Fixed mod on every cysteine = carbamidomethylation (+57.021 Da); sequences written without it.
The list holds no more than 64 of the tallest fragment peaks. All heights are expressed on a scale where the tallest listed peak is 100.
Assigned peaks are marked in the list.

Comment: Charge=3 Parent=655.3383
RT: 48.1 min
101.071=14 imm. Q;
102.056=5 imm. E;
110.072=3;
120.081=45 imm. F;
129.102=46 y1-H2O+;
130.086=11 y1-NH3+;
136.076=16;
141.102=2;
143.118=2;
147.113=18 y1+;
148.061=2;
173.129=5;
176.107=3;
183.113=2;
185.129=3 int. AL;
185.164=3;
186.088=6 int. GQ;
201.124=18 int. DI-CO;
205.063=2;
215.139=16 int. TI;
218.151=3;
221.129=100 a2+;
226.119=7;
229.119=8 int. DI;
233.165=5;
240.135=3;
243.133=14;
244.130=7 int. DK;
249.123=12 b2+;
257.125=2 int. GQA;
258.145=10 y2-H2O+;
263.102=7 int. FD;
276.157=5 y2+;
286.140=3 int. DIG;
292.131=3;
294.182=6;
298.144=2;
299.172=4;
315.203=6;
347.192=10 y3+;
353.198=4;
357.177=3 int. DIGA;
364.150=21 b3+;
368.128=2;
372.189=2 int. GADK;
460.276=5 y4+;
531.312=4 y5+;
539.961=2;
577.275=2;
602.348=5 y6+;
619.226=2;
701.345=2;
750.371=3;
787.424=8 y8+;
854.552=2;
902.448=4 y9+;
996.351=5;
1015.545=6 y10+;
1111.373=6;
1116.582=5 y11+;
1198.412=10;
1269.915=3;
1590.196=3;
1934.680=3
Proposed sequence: TFDIGADKTIDGQAALAEK (confident)
Molecular formula: C85H138N22O31 | Theoretical neutral mass: 1962.9898 Da | Explained intensity: 75% | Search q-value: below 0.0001 | Neutral mass: 1962.993 Da

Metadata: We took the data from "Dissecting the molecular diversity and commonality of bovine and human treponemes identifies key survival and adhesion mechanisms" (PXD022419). Recorded for this sample: material: cell pellet. The proteins were cleaved with trypsin. Which instrument? Q Exactive.